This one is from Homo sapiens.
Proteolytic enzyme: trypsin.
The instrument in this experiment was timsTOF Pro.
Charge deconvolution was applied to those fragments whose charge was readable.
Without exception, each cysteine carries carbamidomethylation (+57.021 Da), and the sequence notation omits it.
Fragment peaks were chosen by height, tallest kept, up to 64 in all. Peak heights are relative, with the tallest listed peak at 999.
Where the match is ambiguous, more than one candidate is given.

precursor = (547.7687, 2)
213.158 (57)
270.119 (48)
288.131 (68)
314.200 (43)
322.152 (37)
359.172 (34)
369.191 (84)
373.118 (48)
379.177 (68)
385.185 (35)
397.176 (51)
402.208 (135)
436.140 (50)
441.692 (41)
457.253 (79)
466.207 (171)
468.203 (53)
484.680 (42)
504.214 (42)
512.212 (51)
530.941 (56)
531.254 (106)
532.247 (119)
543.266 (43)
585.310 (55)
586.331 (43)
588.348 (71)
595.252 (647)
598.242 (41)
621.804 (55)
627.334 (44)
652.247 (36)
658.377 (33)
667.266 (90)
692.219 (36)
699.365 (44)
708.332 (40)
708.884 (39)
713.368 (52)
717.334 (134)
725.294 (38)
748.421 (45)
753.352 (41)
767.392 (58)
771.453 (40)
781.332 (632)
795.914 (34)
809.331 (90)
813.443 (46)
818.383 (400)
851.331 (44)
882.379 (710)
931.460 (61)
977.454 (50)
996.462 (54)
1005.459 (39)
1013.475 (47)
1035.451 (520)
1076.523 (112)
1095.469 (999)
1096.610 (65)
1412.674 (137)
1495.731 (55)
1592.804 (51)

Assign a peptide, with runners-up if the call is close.
VLTWESGM[Oxidation]R (prob. 0.99)

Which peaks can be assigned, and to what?
y(7) 882.38; y(5) 595.25; y(6) 781.33; y(7)-CH4SO 818.38; y(4) 466.21; y(4)-CH4SO 402.21; y(6)-CH4SO 717.33; y(5)-CH4SO 531.25; y(3) 379.18; y(8)-CH4SO 931.46; b(2) 213.16; y(8)-H2O 977.45; y(7)++ 441.69; y(2) 322.15